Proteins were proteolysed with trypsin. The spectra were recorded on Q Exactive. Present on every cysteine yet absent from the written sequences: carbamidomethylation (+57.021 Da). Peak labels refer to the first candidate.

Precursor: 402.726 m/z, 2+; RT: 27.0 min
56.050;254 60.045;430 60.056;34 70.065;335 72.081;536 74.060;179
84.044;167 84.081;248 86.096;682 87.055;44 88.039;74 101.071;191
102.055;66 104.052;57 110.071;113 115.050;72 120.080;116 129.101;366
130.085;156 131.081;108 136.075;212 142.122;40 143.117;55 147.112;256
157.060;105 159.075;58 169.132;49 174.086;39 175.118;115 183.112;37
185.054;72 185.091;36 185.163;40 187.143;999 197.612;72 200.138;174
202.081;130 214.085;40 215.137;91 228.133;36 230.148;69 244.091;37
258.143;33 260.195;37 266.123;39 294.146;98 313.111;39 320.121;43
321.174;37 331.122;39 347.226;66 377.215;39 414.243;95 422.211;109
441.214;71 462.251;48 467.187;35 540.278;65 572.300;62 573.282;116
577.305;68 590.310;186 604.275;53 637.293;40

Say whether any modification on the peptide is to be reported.
The answer is no.

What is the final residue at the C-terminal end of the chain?
K, lysine.

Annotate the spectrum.
- 60.045: imm(S)
- 74.060: a1
- 84.044: imm(Q-NH3)
- 84.081: imm(K-NH3)
- 86.096: imm(L/I)
- 88.039: imm(D)
- 101.071: imm(Q)
- 129.101: y1-H2O
- 130.085: y1-NH3
- 147.112: y1
- 187.143: a2
- 215.137: b2
- 260.195: y2
- 313.111: int. QDS-H2O
- 331.122: int. QDS
- 347.226: y3
- 462.251: y4
- 572.300: y5-H2O
- 573.282: y5-NH3
- 590.310: y5

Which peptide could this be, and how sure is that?
#1 TIQDSLK (confidence 98%)

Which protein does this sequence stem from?
Desmoplakin b (LOC115591463, A0A671W225), residues 4550 to 4556; the same sequence is also encoded elsewhere (other genes: 1).